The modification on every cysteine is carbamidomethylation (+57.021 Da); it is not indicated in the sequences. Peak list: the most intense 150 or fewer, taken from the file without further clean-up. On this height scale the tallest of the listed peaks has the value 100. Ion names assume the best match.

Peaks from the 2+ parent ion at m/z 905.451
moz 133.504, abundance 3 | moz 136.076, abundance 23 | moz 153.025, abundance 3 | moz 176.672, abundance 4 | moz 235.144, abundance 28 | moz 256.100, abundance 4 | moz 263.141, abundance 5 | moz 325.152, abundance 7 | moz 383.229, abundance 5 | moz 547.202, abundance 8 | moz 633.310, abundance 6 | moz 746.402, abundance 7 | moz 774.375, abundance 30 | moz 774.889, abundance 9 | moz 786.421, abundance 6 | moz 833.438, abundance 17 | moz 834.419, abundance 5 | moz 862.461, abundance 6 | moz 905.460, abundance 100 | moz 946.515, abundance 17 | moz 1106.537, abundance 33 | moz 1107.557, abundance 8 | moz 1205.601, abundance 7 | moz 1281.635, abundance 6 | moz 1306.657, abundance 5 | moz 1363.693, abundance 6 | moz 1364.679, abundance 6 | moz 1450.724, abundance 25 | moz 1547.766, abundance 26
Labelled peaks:
633.310,y5
746.402,y6 +L
833.438,y7 +S
946.515,y8 +L
1106.537,y9 +C
1205.601,y10 +V
1306.657,y11 +T
1363.693,y12 +G
1450.724,y13 +S
1547.766,y14 +P
774.375,y14++
263.141,b2 +VY
235.144,a2
905.460,precursor++
136.076,Y immonium
Suggested sequence: VYPSGTVCLSLLDEEK
Confidence: 99%
Alternative assignments: n/a
Molecular formula: C79H128N18O28S
Bonds covered: 10 of 15
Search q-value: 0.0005
From protein: SFRICE_003562 (LOC118268950, A0A2H1VQQ8)
Position in protein: 86-101
Protein's organism: Spodoptera frugiperda
Peptide ends: one end was not made by the enzyme

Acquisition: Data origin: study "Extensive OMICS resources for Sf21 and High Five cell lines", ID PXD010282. Organisms in this study: Spodoptera frugiperda and Trichoplusia ni. Proteolysis was carried out with trypsin. Peaks come from MaxQuant's processed lists, in which most multiply charged fragments are given as 1+.